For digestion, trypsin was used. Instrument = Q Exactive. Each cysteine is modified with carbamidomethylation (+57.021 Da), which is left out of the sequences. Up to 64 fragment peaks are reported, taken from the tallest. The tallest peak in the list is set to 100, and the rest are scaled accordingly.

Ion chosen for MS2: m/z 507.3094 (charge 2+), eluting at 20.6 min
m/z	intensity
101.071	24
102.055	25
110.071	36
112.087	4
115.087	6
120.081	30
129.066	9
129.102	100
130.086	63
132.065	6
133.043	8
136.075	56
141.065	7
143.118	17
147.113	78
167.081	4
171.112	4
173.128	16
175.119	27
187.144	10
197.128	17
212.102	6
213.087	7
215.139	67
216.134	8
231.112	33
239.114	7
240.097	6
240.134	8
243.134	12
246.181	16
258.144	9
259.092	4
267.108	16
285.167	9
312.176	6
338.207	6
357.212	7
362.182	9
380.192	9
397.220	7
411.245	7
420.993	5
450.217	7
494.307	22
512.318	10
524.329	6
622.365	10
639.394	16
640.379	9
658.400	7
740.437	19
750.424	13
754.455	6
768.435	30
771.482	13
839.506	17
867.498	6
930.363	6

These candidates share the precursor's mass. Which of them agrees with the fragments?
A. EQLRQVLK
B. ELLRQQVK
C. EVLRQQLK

It's B: ELLRQQVK. Matched b and y ions by option: 2 for A, 9 for B and 2 for C.

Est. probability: 0.99
Ion assignments: 129.102 (y1-H2O+), 147.113 (y1+), 215.139 (a2+), 130.086 (y1-NH3+), 768.435 (b6+), 102.055 (a1+), 101.071 (immonium Q), 494.307 (b4-H2O+), 740.437 (a6+), 839.506 (a7+), 246.181 (y2+), 750.424 (b6-H2O+), 771.482 (y6+), 243.134 (b2+), 512.318 (b4+), 622.365 (b5-H2O+), 640.379 (b5+), 285.167 (int RQ), 658.400 (y5+), 357.212 (y3-NH3+), 754.455 (y6-NH3+), 338.207 (b3-H2O+), 867.498 (b7+), 312.176 (b5-NH3++), 112.087 (immonium R-NH3)